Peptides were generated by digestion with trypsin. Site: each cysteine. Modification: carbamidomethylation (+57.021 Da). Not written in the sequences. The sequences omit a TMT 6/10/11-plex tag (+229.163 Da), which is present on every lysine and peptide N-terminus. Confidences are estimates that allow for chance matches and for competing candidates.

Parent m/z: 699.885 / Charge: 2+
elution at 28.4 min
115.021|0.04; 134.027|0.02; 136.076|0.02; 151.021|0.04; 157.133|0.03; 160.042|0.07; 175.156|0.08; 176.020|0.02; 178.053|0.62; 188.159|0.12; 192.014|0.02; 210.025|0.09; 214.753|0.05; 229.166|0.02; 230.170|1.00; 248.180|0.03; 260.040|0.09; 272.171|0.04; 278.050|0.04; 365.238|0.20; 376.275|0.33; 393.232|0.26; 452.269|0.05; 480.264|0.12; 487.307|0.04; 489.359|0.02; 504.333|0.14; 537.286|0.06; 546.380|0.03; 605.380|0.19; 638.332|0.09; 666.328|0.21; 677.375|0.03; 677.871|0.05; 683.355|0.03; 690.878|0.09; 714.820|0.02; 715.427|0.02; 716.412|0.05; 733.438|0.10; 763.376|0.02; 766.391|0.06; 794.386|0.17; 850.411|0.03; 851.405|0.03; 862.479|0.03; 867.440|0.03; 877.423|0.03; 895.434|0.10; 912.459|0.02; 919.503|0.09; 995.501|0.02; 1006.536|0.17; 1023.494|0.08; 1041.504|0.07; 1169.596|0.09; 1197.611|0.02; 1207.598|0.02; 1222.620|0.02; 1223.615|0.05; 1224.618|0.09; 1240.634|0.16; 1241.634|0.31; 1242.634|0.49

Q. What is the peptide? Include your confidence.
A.
* YSGEQTQK, 99%

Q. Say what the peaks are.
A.
- imm(Y), 136.076
- whole tag, 230.170
- a1+, 365.238
- y1+, 376.275
- b1+, 393.232
- a2+, 452.269
- b2+, 480.264
- y2-NH3+, 487.307
- y2+, 504.333
- b3+, 537.286
- y3+, 605.380
- a4+, 638.332
- b4+, 666.328
- parent-H2O++, 690.878
- y4-H2O+, 715.427
- y4-NH3+, 716.412
- y4+, 733.438
- a5+, 766.391
- b5+, 794.386
- y5+, 862.479
- a6+, 867.440
- b6-H2O+, 877.423
- b6+, 895.434
- y6+, 919.503
- a7+, 995.501
- y7+, 1006.536
- b7+, 1023.494

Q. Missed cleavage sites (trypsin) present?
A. No.